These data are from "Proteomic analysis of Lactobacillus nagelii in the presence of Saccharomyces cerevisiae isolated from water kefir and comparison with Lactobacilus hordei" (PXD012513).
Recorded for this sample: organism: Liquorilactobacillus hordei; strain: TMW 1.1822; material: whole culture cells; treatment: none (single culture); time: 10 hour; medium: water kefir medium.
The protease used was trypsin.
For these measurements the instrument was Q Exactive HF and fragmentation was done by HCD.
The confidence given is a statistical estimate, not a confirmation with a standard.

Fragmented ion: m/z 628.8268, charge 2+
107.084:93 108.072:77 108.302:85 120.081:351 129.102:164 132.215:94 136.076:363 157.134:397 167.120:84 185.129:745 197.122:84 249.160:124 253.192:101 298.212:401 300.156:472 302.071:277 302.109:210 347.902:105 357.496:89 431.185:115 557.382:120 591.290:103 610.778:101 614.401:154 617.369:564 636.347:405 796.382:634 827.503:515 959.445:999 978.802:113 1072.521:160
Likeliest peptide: ALIYC[Carbamidomethyl]GLFSGR (fairly high)
Mods: carbamidomethylation on C5 | Precursor mass error: +0.6 ppm | Intensity explained: 55% | Bonds covered: 4 of 10 | Species: Liquorilactobacillus hordei | Measured neutral mass: 1255.639 Da | Residues whose order the peaks leave open: A1-L2, G6-R11
Fragment matches: 636.35 y6 | 796.38 y7 | 959.45 y8 | 1072.52 y9 | 185.13 b2 | 298.21 b3 | 167.12 b2-H2O | 157.13 a2 | 120.08 immonium F | 136.08 immonium Y